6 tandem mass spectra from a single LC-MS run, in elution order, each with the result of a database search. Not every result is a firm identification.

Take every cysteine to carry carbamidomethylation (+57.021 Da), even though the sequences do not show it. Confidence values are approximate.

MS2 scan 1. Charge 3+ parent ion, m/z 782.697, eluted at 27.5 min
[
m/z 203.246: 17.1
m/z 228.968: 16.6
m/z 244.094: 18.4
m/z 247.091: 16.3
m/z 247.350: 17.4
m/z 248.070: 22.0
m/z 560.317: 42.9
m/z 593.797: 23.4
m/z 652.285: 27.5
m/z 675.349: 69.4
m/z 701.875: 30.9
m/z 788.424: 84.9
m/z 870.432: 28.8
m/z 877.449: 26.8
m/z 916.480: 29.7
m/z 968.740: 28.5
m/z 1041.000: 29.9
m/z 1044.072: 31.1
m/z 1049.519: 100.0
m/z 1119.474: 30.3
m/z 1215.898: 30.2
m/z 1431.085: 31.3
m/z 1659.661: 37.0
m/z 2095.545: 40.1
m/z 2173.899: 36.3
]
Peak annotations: y4 = 560.32 | y5 = 675.35 | y6 = 788.42 | y7 = 916.48 | y13^2 = 877.45 | y16^2 = 1049.52 | b2 = 248.07 | b9 = 1119.47 | y16-NH3^2 = 1041.00 | internal-DQ = 244.09
Top hit: SCSQEERLEFYQLDQKER picked at isotope +1 90%

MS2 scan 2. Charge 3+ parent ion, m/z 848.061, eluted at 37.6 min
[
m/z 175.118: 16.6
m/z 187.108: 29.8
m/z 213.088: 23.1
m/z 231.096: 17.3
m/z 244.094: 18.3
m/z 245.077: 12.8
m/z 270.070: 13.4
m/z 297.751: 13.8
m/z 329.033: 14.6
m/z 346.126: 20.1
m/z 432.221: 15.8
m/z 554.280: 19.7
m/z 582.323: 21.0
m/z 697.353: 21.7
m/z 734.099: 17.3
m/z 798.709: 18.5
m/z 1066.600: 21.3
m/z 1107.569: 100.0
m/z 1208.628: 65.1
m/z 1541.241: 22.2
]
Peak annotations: y5 = 582.32 | y6 = 697.35 | y10 = 1107.57 | y10^2 = 554.28 | y11 = 1208.63 | b2 = 187.11 | internal-PD = 213.09 | internal-TE = 231.10 | internal-ED = 245.08 | internal-TED = 346.13
Top hit: SVTEDVEEDESITPDVVDSYGKK picked at isotope +1 60%

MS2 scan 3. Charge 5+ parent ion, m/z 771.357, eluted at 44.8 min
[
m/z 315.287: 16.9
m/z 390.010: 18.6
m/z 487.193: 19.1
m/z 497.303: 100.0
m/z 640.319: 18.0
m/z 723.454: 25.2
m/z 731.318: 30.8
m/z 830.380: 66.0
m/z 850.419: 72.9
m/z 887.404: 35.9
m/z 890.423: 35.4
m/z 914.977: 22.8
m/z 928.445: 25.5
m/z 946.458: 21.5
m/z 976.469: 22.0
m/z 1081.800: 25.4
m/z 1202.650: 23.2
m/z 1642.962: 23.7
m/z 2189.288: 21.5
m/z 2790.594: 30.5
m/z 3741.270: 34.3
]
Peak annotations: y8^2 = 497.30 | y14^2 = 850.42 | y22^3 = 890.42 | b4 = 487.19 | b6 = 731.32 | b7 = 830.38
Top hit: YEGHMIVPAGQ[Deamidated]GTDYEEFKSQCTDDVRLFGFVR 40%; else YEGHMIVPAGQGTDYEEFKSQCTDDVRLFGFVR picked at isotope +1 20%

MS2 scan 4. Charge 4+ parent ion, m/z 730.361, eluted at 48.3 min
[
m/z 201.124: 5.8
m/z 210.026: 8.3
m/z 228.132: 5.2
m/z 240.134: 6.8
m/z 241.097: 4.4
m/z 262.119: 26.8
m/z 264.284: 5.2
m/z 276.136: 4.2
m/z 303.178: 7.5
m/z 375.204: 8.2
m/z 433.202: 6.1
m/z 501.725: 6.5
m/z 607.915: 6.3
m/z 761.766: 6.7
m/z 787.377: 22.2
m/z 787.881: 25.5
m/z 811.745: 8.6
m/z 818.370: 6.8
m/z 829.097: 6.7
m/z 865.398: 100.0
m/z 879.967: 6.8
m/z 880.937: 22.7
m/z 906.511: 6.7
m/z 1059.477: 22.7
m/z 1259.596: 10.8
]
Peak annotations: y8 = 865.40 | y8^2 = 433.20 | y9^2 = 501.73 | y10 = 1059.48 | y12 = 1259.60 | y16^2 = 787.38 | b3 = 228.13 | internal-SL = 201.12 | internal-APA = 240.13 | internal-FN = 262.12 | internal-FGA = 276.14 | internal-FNL = 375.20 | y16^2 isotope = 787.88
Top hit: VGAPAMEKFNLWGGSLSLGHPFGATGCR picked at isotope +1 60%

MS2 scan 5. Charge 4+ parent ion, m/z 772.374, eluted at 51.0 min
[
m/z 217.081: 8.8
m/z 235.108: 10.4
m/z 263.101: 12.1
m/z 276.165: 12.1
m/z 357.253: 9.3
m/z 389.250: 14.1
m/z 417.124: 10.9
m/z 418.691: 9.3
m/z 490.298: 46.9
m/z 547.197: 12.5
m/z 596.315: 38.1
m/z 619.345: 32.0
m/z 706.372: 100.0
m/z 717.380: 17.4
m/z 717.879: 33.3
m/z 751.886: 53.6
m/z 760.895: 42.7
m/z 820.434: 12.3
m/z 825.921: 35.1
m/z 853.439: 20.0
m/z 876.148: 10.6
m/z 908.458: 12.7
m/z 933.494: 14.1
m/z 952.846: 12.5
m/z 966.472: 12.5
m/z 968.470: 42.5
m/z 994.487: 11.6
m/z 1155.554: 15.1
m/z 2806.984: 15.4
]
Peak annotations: y2 = 276.17 | y3 = 389.25 | y4 = 490.30 | y5 = 619.35 | y6 = 706.37 | y7 = 853.44 | y8 = 968.47 | b11^2 = 596.32 | b13^2 = 717.38 | b14^2 = 760.90 | b14-H2O^2 = 751.89 | b15-NH3^2 = 825.92 | internal-ES = 217.08 | internal-SF = 235.11 | internal-FD = 263.10 | internal-DGED = 417.12 | b13^2 isotope = 717.88
Top hit: GLSAQHQARIEIESFFDGEDFSETLTR picked at isotope +3 90%

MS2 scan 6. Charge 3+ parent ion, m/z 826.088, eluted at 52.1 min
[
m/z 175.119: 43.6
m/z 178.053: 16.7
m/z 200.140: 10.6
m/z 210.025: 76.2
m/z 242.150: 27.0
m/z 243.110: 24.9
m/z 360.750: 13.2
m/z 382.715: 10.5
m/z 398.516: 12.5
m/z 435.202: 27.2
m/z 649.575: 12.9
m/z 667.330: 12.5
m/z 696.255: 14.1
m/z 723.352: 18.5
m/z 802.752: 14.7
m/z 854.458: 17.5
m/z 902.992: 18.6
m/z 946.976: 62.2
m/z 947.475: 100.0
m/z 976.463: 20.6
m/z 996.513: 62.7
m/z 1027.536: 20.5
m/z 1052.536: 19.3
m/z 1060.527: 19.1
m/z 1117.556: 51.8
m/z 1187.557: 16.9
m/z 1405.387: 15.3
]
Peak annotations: y1 = 175.12 | y3 = 435.20 | y16^2 = 946.98 | y17^2 = 996.51 | y18^2 = 1060.53 | y19^2 = 1117.56 | b2 = 242.15 | y12-NH3^2 = 723.35 | internal-QN = 243.11 | y16^2 isotope = 947.48
Top hit: LQNQVTSLEEQLVSLRSDMER picked at isotope +1 85%

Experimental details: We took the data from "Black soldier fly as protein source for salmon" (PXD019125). This sample is of Salmo salar origin. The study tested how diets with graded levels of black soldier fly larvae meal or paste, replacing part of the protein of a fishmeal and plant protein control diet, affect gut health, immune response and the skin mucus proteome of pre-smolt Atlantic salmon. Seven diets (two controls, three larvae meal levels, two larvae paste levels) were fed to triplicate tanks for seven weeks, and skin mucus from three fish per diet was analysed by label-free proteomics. Conditions of this sample: material: skin mucus; time: 7 weeks of feeding. Digestion of the proteins employed trypsin. Instrument: Q Exactive (fragmentation by HCD).